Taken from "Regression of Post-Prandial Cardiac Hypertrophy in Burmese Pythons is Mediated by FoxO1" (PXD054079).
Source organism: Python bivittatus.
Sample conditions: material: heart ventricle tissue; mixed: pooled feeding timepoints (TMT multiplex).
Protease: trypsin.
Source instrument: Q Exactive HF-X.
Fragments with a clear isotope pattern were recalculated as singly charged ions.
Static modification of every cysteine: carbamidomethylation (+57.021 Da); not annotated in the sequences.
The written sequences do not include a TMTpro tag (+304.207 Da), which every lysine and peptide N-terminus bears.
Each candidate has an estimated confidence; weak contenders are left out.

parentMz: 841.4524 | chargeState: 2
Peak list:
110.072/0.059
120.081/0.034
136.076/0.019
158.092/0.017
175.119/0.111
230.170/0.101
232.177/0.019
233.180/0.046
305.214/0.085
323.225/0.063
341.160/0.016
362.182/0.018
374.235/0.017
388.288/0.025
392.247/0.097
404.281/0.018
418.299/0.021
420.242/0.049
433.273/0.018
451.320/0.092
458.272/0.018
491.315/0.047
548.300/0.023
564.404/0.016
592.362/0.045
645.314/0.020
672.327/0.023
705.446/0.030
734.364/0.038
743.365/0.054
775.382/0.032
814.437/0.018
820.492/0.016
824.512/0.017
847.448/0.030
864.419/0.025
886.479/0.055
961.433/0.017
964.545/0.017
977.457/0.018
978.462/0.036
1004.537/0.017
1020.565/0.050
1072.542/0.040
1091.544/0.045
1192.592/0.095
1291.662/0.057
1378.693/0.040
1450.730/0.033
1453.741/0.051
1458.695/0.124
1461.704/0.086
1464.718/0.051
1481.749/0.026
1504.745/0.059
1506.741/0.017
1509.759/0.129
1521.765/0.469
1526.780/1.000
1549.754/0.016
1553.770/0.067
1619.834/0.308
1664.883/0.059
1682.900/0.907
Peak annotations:
- y1 +R, 175.119
- y9, 977.457
- b1 +S, 392.247
- b2 +V, 491.315
- b3 +T, 592.362
- b4 +L, 705.446
- b8, 1020.565
- y1-NH3, 158.092
- y3-NH3, 362.182
- y5-NH3, 645.314
- Imm-F, 120.081
- tag ion, 305.214
Leading candidate: SVTLNGSGPWGFR
Reliability: probable, 85%
Other possibilities: -
Mods: only the fixed ones
Theoretical neutral mass: 1680.8908 Da
Precursor mass error: -0.4 ppm
Intensity explained: 11%
Cleavages seen: 6 of 12
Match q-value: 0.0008
Organism: Python bivittatus
Residues whose order the peaks leave open: N5-G8, P9-F12